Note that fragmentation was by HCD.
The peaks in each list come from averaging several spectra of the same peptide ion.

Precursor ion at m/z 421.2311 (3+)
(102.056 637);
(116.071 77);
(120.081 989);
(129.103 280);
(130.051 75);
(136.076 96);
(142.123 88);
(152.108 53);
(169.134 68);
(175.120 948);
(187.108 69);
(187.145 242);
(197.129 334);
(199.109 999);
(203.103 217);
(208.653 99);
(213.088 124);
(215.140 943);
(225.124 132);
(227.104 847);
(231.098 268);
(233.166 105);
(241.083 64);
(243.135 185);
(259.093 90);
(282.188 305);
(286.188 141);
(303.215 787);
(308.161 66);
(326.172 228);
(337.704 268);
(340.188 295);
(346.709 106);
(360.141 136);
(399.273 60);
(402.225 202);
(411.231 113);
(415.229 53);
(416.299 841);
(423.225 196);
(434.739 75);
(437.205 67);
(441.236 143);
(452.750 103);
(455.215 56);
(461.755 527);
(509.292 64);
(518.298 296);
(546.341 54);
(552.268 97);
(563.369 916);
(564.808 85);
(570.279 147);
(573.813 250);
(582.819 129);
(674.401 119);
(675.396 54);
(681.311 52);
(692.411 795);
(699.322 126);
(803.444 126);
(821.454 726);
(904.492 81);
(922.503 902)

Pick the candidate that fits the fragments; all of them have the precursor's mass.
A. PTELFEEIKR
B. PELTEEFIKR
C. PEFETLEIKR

Option B, PELTEEFIKR.

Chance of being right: 99%
Fragment ions: imm E = 102.06 | imm F = 120.08 | y_1 = 175.12 | internal-LT-CO = 187.15 | internal-LT-H2O = 197.13 | a_2 = 199.11 | internal-TE-CO = 203.10 | y_3(2+) = 208.65 | internal-TE-H2O = 213.09 | internal-LT = 215.14 | internal-EL-H2O = 225.12 | b_2 = 227.10 | internal-TE = 231.10 | internal-EE-H2O = 241.08 | internal-EL = 243.14 | internal-EE = 259.09 | y_4(2+) = 282.19 | y_2-NH3 = 286.19 | y_2 = 303.22 | y_5-H2O(2+) = 337.70 | b_3 = 340.19 | y_5(2+) = 346.71 | internal-TEE = 360.14 | y_3-NH3 = 399.27 | y_6-H2O(2+) = 402.23 | y_6(2+) = 411.23 | parent-H2O(3+) = 415.23 | y_3 = 416.30 | b_4-H2O = 423.23 | b_4 = 441.24 | y_7-H2O(2+) = 452.75 | y_7(2+) = 461.76 | y_8-H2O(2+) = 509.29 | y_8(2+) = 518.30 | y_4-NH3 = 546.34 | b_5-H2O = 552.27 | y_4 = 563.37 | b_5 = 570.28 | y_9-H2O(2+) = 573.81 | y_9(2+) = 582.82 | y_5-H2O = 674.40 | y_5-H2O+i = 675.40 | b_6-H2O = 681.31 | y_5 = 692.41 | b_6 = 699.32 | y_6-H2O = 803.44 | y_6 = 821.45 | y_7-H2O = 904.49 | y_7 = 922.50